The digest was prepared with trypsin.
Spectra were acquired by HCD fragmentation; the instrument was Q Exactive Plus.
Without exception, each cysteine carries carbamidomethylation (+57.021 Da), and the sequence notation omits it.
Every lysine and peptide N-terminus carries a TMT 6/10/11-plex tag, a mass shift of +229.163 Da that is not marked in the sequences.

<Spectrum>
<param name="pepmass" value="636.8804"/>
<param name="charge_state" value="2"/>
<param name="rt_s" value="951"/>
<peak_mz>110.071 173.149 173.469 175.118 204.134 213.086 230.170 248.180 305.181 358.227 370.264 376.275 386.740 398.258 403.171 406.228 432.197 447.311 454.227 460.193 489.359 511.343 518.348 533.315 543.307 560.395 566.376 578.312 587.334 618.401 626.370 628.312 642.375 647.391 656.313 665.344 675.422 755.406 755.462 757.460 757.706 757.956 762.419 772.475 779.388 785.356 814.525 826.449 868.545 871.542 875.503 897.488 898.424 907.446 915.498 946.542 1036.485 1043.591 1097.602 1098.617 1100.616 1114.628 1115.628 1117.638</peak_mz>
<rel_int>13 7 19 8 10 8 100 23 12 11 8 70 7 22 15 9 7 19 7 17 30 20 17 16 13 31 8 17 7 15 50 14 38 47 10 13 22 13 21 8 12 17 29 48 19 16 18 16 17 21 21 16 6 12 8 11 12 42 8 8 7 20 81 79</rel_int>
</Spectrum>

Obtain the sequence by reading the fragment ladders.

Since the precursor at m/z 636.8804 has charge 2+, its neutral mass is 1271.746 Da.

The y ions, taken from the C-terminus, build up from water plus a proton (19.018):
y1 376.275: +357.257 = K(+229.16)
y2 447.311: +71.036 = A
y3 518.348: +71.037 = A
y4 647.391: +129.043 = E
y5 762.419: +115.028 = D
y6 875.503: +113.084 = L/I
y7 946.542: +71.039 = A
How far from the last y ion to MH+? 326.21 = P with the terminal +229.16

b ions: N-terminus first, starting mass one proton (1.007):
b2 398.258: +397.251 = a mass that would fit A + P, after taking off the terminal +229.16
b3 511.343: +113.085 = L/I
b4 626.370: +115.027 = D
b5 755.406: +129.036 = E
b6 826.449: +71.043 = A
b7 897.488: +71.039 = A
Subtract the last b ion from the whole peptide (MH+, less water): 357.25 = K(+229.16)

The peptide that matches is PALDEAAK, with a calculated mass of 1271.749 Da. These steps cannot tell L from I.

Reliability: 0.99
Explained peaks:
230.170,tag ion
376.275,y1+
626.370,b4+
647.391,y4+
762.419,y5+
398.258,b2+
875.503,y6+
511.343,b3+
447.311,y2+
518.348,y3+
826.449,b6+
897.488,b7+
755.406,b5+
946.542,y7+
370.264,a2+